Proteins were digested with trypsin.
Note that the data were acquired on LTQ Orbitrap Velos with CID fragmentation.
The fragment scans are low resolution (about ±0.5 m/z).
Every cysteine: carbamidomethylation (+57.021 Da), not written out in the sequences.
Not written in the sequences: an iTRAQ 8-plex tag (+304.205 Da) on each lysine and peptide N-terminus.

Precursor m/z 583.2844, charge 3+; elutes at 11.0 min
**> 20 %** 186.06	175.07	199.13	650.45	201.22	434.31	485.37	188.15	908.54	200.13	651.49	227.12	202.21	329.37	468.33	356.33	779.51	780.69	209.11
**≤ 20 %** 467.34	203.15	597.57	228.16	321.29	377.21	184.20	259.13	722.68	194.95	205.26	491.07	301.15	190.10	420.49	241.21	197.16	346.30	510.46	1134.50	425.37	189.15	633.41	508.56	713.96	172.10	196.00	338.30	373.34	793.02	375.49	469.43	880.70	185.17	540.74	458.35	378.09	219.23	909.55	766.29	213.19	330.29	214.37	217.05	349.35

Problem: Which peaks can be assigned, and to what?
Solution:
y1 175.07
y3²⁺ 194.95
y4 485.37
b1 434.31
b3 650.45
b4 779.51
b5 908.54
b7 1134.50
y4-H2O 467.34
y4-NH3 468.33
y4-NH3 13C 469.43
b3 13C 651.49
b5 13C 909.55

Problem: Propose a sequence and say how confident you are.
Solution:
1. ETDEEPEEPGRR, near certain, 98%

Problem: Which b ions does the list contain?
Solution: b1, b3, b4, b5 and b7.

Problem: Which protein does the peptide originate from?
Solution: Beta-secretase 1 (Bace1, P56819, Rattus norvegicus), residues 46 to 57.